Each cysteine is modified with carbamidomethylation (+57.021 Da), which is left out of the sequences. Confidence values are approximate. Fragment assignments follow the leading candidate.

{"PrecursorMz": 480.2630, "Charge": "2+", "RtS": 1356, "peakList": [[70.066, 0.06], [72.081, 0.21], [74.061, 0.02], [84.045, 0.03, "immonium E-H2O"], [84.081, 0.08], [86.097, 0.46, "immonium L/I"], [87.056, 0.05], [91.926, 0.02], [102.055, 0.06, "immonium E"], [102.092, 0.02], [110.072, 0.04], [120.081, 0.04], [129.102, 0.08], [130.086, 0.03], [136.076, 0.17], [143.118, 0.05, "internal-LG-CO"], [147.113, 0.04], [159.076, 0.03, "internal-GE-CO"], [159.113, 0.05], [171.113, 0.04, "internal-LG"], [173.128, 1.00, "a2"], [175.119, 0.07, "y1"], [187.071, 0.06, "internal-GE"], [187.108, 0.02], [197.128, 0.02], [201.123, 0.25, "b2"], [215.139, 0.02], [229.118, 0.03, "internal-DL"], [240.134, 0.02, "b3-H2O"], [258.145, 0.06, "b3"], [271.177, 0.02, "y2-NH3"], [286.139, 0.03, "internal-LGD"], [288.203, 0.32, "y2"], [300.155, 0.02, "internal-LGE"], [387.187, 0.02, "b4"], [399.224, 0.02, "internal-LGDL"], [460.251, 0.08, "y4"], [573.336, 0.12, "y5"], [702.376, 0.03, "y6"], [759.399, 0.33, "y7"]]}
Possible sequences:
* SLGELGDLR [99%]
Precursor mass error: +3.2 ppm | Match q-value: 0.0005 | Source protein: HEAT repeat domain-containing protein (HA285_03595, A0A7J4MVB2) | Location: 113-121 | Precursor neutral mass: 958.511 Da | Order not shown by the fragments: S1-L2, G6-D7

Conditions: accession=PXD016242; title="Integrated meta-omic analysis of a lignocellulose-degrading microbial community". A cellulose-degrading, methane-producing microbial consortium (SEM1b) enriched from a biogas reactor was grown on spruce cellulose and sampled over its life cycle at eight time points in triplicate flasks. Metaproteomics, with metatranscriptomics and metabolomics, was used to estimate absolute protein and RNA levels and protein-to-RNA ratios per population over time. The protein sample was treated with trypsin for digestion. Peptides were fragmented with HCD and the spectra were recorded on Q Exactive.